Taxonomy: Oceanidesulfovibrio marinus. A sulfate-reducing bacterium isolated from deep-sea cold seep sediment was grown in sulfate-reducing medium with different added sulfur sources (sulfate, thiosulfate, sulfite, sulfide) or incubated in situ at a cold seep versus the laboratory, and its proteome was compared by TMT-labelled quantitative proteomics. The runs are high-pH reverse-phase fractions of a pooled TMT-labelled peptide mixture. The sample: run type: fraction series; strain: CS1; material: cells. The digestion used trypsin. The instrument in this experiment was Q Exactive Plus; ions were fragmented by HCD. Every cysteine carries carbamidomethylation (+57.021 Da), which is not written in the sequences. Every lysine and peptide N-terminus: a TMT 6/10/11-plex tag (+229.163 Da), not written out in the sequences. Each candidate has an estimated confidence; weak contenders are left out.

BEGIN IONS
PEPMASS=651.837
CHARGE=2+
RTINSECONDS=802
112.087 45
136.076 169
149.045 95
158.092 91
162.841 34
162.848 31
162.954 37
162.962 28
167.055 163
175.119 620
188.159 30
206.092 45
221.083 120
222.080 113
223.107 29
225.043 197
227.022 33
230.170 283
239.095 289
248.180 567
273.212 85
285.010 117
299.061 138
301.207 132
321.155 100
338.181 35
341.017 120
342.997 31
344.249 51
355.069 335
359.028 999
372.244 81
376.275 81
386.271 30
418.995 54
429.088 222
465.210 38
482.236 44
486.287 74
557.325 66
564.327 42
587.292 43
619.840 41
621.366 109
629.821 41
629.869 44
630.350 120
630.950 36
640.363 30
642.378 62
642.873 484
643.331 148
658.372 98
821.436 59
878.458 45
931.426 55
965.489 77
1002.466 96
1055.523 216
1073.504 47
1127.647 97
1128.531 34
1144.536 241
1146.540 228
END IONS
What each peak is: 175.119: y1; 338.181: y2; 482.236: y4; 931.426: y8; 1002.466: y9; 301.207: b1; 372.244: b2; 486.287: b3; 557.325: b4; 658.372: b5; 821.436: b6; 878.458: b7; 965.489: b8; 158.092: y1-NH3; 321.155: y2-NH3; 465.210: y4-NH3; 640.363: b5-H2O; 273.212: a1; 344.249: a2; 112.087: imm(R-NH3); 136.076: imm(Y); 230.170: whole tag
Sequence: AANATYGSYR
Match probability: 99%
Elemental formula: C54[13C]4H88N15[15N]O18; Bond coverage: 9 of 9; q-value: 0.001; Source protein: Thiamine thiazole synthase (thi4, A0A6P1ZGD2); Position in protein: 231-240; Species: Oceanidesulfovibrio marinus; Cleavage: one end was not made by the enzyme; Residues whose order the peaks leave open: none